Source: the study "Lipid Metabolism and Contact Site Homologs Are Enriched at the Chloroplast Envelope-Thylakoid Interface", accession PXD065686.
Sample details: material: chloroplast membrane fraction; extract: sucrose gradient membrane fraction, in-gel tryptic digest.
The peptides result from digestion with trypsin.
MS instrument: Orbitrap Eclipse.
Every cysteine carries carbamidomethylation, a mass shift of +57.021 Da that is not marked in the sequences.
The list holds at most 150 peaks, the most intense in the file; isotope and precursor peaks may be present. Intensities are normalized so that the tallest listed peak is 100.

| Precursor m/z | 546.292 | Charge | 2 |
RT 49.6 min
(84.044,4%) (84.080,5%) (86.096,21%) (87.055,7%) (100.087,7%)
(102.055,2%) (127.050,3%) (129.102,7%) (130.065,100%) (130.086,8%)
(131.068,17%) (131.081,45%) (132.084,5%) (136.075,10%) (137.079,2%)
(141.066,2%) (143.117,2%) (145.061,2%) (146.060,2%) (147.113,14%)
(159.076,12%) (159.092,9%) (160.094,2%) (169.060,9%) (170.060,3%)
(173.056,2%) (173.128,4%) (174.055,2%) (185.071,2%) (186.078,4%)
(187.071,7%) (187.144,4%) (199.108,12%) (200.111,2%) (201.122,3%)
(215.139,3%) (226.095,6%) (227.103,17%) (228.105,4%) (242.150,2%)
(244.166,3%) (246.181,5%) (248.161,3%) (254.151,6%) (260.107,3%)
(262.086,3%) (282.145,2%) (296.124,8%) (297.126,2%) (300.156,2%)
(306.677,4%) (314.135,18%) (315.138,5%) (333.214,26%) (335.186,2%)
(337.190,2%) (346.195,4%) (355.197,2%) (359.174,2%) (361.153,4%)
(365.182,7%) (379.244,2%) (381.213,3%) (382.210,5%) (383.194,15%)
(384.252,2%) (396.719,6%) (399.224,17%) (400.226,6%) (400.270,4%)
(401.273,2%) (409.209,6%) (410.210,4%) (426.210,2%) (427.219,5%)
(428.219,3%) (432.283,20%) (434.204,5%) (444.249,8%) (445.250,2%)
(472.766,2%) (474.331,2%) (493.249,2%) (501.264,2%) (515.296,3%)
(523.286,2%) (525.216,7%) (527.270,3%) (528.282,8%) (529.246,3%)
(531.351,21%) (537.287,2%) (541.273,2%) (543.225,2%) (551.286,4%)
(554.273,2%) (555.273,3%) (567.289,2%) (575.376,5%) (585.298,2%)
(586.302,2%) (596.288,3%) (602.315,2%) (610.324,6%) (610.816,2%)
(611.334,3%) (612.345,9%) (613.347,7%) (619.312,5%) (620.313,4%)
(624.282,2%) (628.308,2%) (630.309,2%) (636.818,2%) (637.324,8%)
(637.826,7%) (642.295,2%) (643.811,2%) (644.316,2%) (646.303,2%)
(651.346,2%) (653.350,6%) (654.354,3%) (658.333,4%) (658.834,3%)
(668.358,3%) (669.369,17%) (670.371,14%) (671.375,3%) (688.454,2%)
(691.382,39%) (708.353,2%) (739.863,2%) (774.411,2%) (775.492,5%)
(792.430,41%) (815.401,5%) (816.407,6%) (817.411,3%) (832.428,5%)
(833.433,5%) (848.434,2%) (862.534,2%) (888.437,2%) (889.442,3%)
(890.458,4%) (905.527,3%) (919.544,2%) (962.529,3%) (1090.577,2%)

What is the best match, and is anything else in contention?
EGLTCVVSVK
Confidence: confident, 99%

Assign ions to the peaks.
792.430 y7, 691.382 y6, 333.214 y3, 86.096 immonium L/I, 531.351 y5, 432.283 y4, 383.194 b4-H2O, 147.113 y1, 159.076 a2, 169.060 b2-H2O, 130.086 y1-NH3, 187.071 b2, 129.102 y1-H2O, 396.719 y7++, 246.181 y2, 84.080 immonium K-NH3, 84.044 immonium E-H2O, 346.195 y6++, 361.153 int(TCV), 962.529 y9, 774.411 y7-H2O, 543.225 b5-H2O, 537.287 precursor-H2O++, 282.145 b3-H2O, 102.055 a1, 472.766 y9-H2O++, 337.190 y6-H2O++, 642.295 b6-H2O, 359.174 int(CVV), 300.156 b3
Apparently also in the isolation window: GDGSSITLLTK/2 at m/z 546.30, with 173.056 b2, 248.161 y2, 474.331 y4, 575.376 y5, 775.492 y7, 919.544 y9